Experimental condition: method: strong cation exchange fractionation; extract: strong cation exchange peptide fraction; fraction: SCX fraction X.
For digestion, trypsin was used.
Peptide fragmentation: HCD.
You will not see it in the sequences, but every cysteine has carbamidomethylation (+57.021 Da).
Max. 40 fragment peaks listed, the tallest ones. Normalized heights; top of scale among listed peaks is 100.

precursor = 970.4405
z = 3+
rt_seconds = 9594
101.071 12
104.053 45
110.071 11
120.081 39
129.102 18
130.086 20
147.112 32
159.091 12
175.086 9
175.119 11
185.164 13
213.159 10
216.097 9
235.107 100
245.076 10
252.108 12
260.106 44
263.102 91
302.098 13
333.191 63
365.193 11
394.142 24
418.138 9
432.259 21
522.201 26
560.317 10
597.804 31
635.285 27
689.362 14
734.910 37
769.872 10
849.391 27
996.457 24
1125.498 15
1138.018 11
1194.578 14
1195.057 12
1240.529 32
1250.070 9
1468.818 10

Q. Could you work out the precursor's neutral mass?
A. Subtract 1.00728 from the m/z and multiply the result by 3: 2908.300 Da.

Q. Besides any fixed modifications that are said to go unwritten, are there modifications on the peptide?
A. No modifications to list.

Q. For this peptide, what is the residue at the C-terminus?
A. Lysine, written K.

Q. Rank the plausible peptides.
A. DFMQLINHPNLNTMDEFCEQVWK (prob. 0.99)

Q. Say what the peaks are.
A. y1 +K at 147.112 | y2 +W at 333.191 | y3 +V at 432.259 | y4 +Q at 560.317 | y5 +E at 689.362 | y6 +C at 849.391 | y7 +F at 996.457 | y8 +E at 1125.498 | y9 +D at 1240.529 | y18^2 at 1138.018 | b2 +DF at 263.102 | b3 +M at 394.142 | b4 +Q at 522.201 | b5 +L at 635.285 | b13^2 at 769.872 | y1-H2O at 129.102 | y1-NH3 at 130.086 | y20-NH3^2 at 1250.070 | a2 at 235.107 | internal-NT at 216.097 | internal-DE at 245.076 | internal-NH at 252.108 | internal-MQ at 260.106 | internal-INH at 365.193 | internal-CEQ at 418.138 | imm Q at 101.071 | imm M at 104.053 | imm H at 110.071 | imm F at 120.081 | imm W at 159.091

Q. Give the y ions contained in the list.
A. y1, y2, y3, y4, y5, y6, y7, y8, y9 and y18.

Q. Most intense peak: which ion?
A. That's a2 at m/z 235.107, in other words the first 2 residues (DF), charge 1+, minus CO.

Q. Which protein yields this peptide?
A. Semaphorin-3A (SEMA3A, Q14563), residues 705 to 727.

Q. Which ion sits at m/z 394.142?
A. m/z 394.142 is due to b3, that is, the first 3 residues (DFM), charge 1+.